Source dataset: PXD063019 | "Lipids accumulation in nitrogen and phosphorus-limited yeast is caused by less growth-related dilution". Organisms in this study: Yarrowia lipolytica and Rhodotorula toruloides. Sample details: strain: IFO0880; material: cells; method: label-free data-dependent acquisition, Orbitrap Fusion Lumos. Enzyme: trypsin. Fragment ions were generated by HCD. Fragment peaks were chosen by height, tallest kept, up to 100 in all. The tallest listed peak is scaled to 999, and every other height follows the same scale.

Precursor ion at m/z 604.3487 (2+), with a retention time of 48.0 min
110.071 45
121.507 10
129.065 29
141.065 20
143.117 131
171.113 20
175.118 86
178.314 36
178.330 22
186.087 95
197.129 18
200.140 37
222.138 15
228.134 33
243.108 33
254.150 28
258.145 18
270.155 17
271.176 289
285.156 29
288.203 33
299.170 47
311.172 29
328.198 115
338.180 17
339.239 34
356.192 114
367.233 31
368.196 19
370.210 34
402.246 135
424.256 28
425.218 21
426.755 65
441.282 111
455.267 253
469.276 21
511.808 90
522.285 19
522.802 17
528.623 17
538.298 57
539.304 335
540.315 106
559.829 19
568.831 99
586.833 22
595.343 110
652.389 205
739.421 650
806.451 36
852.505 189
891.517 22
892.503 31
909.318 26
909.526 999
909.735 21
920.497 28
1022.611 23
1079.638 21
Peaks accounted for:
- y1, 175.118
- y2, 288.203
- y3, 402.246
- y4, 539.304
- y5, 652.389
- y6, 739.421
- y6^2, 370.210
- y7, 852.505
- y7^2, 426.755
- y8, 909.526
- y8^2, 455.267
- y9, 1022.611
- y9^2, 511.808
- y10, 1079.638
- y10^2, 540.315
- y11^2, 568.831
- b2, 129.065
- b3, 186.087
- b4, 299.170
- b5, 356.192
- b6, 469.276
- b9, 806.451
- b10, 920.497
- y2-NH3, 271.176
- y8-H2O, 891.517
- y8-NH3, 892.503
- y11-H2O^2, 559.829
- b5-H2O, 338.180
- b7-H2O, 538.298
- a5, 328.198
- a6, 441.282
- prec-H2O^2, 595.343
- internal-GI-CO, 143.117
- internal-GI, 171.113
- internal-NI-CO, 200.140
- internal-NI, 228.134
- internal-GLS, 258.145
- internal-GGIG, 285.156
- immonium H, 110.071
Rank 1: AGGIGLSIHNIR
Confidence in the match: 0.99
Mass error: -0.4 ppm; Specificity: one end was not made by the enzyme; Residues whose order the peaks leave open: none